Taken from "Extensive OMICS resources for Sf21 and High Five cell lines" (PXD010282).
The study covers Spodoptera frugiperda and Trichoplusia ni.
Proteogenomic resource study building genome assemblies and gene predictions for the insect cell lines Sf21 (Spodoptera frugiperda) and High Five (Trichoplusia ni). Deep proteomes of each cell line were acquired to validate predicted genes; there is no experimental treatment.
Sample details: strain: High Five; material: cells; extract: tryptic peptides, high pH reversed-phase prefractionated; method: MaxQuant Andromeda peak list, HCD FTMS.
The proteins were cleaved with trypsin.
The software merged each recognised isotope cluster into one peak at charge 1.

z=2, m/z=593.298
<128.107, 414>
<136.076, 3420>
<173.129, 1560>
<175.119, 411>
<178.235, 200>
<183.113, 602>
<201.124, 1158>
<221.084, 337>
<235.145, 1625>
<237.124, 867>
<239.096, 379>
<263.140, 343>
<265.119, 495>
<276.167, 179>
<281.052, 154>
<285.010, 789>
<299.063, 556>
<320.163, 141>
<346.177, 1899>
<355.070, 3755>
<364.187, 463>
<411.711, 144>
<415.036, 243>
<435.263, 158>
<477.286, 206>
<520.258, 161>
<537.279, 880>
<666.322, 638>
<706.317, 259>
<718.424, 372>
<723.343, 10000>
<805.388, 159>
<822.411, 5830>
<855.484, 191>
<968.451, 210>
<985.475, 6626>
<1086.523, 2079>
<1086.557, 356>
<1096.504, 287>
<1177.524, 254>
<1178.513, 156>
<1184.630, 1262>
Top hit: VTYVGENFTR (secure)
Mods: none; Elemental formula: C53H80N14O17; Explained intensity: 80%; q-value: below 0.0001; Source protein: Ribosome biogenesis protein NSA2 homolog (LOC113506372, A0A7E5WW18); Species: Trichoplusia ni; Measured neutral mass: 1184.581 Da; Stretches of unproven order: N7-F8
Assignments: 723.343 y6, 985.475 y8, 822.411 y7, 136.076 Y immonium, 1086.523 y9, 346.177 b3-H2O, 235.145 internal YV-CO, 173.129 a2, 201.124 b2, 537.279 y4, 237.124 internal TY-CO, 666.322 y5, 183.113 b2-H2O, 265.119 internal TY, 364.187 b3, 175.119 y1, 263.140 internal YV, 706.317 y6-NH3, 968.451 y8-NH3, 276.167 y2, 520.258 y4-NH3, 805.388 y7-NH3, 411.711 y7^2, 320.163 internal YVG